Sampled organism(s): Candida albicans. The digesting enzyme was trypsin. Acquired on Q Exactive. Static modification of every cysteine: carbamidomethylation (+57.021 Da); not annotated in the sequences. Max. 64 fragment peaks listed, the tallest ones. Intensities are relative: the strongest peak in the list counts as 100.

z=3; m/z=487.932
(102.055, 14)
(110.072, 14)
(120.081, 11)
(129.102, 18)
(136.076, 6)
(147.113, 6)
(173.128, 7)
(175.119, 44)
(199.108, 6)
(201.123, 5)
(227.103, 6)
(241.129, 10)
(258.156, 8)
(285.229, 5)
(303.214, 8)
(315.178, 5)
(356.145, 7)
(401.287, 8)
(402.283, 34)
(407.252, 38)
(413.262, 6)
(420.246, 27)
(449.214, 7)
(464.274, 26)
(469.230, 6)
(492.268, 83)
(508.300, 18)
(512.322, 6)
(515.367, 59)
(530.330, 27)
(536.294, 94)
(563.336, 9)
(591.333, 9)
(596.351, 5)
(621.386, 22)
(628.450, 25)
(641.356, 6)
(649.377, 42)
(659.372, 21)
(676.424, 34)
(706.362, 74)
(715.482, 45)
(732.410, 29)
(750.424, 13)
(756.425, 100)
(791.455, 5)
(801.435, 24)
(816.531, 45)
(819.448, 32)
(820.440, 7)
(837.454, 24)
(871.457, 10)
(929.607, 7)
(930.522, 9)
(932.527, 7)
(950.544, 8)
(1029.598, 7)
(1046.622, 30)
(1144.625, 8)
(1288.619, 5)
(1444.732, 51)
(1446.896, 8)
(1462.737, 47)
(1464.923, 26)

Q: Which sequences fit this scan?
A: TRPHVDPEEIIR
Assignment confidence: 0.99

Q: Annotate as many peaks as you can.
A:
y1 175.119
y3 401.287
y4 530.330
y5 659.372
y6 756.425
y7 871.457
b2 258.156
b4 492.268
b5 591.333
b6 706.362
y4-H2O 512.322
y5-H2O 641.356
b2-NH3 241.129
a4 464.274
internal PEE 356.145
internal PHVD 449.214
internal PEEI 469.230
Imm-E 102.055
Imm-H 110.072

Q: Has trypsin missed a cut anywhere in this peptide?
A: None present.

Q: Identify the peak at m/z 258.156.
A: The peak at m/z 258.156 is the ion b2, which here means the first 2 residues (TR), charge 1+.

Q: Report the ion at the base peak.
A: m/z 756.425: y6, the last 6 residues (PEEIIR), charge 1+.